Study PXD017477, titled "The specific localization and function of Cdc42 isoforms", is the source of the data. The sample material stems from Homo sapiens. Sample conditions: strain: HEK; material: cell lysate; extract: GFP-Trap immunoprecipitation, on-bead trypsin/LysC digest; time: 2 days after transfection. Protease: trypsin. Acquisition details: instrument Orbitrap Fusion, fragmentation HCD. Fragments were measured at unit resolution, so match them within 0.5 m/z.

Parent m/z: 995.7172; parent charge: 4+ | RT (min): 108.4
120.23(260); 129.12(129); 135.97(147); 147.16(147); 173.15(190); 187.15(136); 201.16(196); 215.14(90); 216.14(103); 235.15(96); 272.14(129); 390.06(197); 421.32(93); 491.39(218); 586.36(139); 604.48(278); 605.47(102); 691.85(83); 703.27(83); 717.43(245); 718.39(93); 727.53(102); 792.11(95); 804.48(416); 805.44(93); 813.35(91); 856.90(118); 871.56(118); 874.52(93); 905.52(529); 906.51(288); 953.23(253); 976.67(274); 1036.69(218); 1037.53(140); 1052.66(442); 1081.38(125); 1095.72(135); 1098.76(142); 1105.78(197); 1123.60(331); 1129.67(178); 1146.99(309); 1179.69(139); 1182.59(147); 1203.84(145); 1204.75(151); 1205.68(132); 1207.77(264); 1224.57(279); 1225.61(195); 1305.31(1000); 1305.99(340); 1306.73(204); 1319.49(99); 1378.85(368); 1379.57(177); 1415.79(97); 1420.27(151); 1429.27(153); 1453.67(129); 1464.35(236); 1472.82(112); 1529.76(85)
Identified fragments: {"120.23": "Imm-F", "129.12": "y1-H2O", "135.97": "Imm-Y", "147.16": "y1", "173.15": "a2", "201.16": "b2", "272.14": "b3", "390.06": "y4", "491.39": "y5", "586.36": "y6-H2O", "604.48": "y6", "605.47": "y6 isotope", "717.43": "y7", "718.39": "y7 isotope", "804.48": "y8", "805.44": "y8 isotope", "856.90": "b15++", "905.52": "y9", "906.51": "y9 isotope", "953.23": "b25+++", "1036.69": "y10", "1037.53": "y10 isotope", "1052.66": "b18++", "1081.38": "b19++", "1123.60": "y11", "1146.99": "b20++", "1182.59": "b11-NH3", "1224.57": "y12", "1225.61": "y12 isotope", "1305.31": "b23++", "1378.85": "b24++", "1420.27": "b25-H2O++", "1429.27": "b25++", "1472.82": "b26++"}
Putative peptide: SLALDIDRDAEDQNRYLDGMDSDFTSMTSLLTGSVK
Est. probability: 99%
Calculated monoisotopic mass: 3978.8463 Da
Share of listed intensity explained: 65%
Bonds covered: 17 of 35
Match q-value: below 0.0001
From protein: BET1-like protein (BET1L, Q9NYM9)
Measured neutral mass: 3978.840 Da
Residues whose order the peaks leave open: S1-L2, L4-R15, Y16-D18, D21-D23, G33-V35